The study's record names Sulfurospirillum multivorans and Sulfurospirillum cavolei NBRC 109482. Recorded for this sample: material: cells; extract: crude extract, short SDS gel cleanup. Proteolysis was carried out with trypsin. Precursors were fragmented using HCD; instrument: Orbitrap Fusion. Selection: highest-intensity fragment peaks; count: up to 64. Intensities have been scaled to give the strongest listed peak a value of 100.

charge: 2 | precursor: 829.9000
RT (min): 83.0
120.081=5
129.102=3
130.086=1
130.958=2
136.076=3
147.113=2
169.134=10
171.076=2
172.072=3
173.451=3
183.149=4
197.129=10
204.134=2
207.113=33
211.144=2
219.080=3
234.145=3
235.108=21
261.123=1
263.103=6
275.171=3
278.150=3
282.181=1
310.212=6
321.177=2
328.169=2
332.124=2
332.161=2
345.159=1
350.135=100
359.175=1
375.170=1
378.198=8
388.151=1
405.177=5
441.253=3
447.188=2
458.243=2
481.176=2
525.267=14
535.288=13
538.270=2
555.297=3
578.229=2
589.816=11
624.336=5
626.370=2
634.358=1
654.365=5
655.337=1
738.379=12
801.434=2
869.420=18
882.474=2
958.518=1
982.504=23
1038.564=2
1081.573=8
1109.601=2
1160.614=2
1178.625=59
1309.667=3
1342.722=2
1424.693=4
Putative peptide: SFDMPVLMNVFGSSK (0.99)
PTMs: none; Molecular formula: C74H115N17O22S2; Calculated monoisotopic mass: 1657.7844 Da; Mass error: +0.6 ppm; Intensity explained: 84%; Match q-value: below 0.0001; Source protein: UbiD family protein (SMUL_1901, A0AA86AM25); Observed mass: 1657.785 Da; Stretches of unproven order: S1-F2
Annotated peaks: 147.113 = y1, 234.145 = y2, 321.177 = y3, 378.198 = y4, 525.267 = y5, 624.336 = y6, 738.379 = y7, 869.420 = y8, 982.504 = y9, 1081.573 = y10, 1178.625 = y11, 589.816 = y11²⁺, 1309.667 = y12, 655.337 = y12²⁺, 1424.693 = y13, 235.108 = b2, 350.135 = b3, 481.176 = b4, 578.229 = b5, 129.102 = y1-H2O, 130.086 = y1-NH3, 1160.614 = y11-H2O, 332.124 = b3-H2O, 207.113 = a2, 169.134 = internal PV-CO, 197.129 = internal PV, 263.103 = internal FD, 310.212 = internal PVL, 328.169 = internal MPV, 345.159 = internal MNV, 359.175 = internal LMN, 441.253 = internal MPVL, 458.243 = internal VLMN, 555.297 = internal PVLMN, 654.365 = internal PVLMNV, 120.081 = immonium F